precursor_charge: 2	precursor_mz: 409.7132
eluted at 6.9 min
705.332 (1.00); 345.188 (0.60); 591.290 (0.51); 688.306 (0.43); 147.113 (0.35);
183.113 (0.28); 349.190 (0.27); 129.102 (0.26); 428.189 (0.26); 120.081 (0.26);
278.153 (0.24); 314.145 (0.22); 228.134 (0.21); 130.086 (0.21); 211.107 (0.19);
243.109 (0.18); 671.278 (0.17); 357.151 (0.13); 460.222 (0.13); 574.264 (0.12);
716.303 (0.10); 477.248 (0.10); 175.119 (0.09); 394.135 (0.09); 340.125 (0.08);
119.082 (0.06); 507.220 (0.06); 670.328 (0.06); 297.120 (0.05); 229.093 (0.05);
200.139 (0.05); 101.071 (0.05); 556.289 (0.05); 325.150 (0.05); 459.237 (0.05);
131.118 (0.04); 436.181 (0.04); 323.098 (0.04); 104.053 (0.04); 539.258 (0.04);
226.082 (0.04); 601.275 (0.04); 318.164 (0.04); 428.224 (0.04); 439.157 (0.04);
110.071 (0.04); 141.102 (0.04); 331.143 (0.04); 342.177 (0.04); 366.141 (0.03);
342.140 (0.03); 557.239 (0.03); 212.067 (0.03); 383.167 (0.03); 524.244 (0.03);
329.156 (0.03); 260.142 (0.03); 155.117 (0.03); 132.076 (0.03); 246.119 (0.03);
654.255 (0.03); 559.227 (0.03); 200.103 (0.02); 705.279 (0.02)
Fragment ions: 705.332 y6, 591.290 y5, 688.306 y6-17, 147.113 y1, 349.190 y3, 129.102 y1-18, 428.189 internal NNQA, 278.153 y2, 314.145 internal NQA, 228.134 b2, 130.086 y1-17, 211.107 b2-17, 243.109 internal NQ, 357.151 internal NNQ, 460.222 y4-17, 574.264 y5-17, 477.248 y4, 229.093 internal NN, 200.139 a2, 101.071 immonium Q, 325.150 b3-17, 459.237 y4-18, 104.053 immonium M, 331.143 internal QAM, 342.177 b3, 524.244 b5-17, 260.142 y2-18, 200.103 internal QA
Peptide call: LNNQAMK (secure)
Molecular formula: C33H59N11O11S | Theoretical neutral mass: 817.4116 Da | Precursor error: +0.3 ppm | Bonds covered: 6 of 6 | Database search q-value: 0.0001 | Protein match: Optineurin (OPTN, Q96CV9) | Protein positions: 60-66 | Species: Homo sapiens | Measured neutral mass: 817.412 Da

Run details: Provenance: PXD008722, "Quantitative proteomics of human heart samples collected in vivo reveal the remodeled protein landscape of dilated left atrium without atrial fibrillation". Organism: Homo sapiens. Proteins were subjected to digestion with trypsin. Fragment spectra were generated by HCD and measured on Q Exactive.